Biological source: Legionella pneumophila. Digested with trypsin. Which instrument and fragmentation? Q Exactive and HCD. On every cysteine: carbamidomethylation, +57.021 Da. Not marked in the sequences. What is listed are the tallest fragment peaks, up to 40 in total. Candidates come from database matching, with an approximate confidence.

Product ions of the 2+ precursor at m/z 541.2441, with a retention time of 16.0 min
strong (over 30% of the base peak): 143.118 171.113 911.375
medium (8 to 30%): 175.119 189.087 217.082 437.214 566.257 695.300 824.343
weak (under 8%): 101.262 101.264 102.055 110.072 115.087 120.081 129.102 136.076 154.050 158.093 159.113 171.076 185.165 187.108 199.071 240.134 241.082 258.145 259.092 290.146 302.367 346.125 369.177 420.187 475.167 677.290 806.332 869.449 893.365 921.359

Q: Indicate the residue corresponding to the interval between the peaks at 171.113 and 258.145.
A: gap=87.032; residue=serine (S); residue mass=87.032

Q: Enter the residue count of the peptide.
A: Residues: 9.

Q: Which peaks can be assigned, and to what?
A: 175.119 is y1 +R; 290.146 is y2 +D; 437.214 is y3 +F; 566.257 is y4 +E; 695.300 is y5 +E; 824.343 is y6 +E; 911.375 is y7 +S; 171.113 is b2 +AV; 258.145 is b3 +S; 158.093 is y1-NH3; 420.187 is y3-NH3; 677.290 is y5-H2O; 806.332 is y6-H2O; 893.365 is y7-H2O; 240.134 is b3-H2O; 369.177 is b4-H2O; 143.118 is a2; 159.113 is int. VS-CO; 187.108 is int. VS; 189.087 is int. SE-CO; 199.071 is int. SE-H2O; 217.082 is int. SE; 241.082 is int. EE-H2O; 259.092 is int. EE; 346.125 is int. SEE; 475.167 is int. SEEE; 102.055 is immonium E; 120.081 is immonium F

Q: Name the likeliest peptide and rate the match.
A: AVSEEEFDR 99%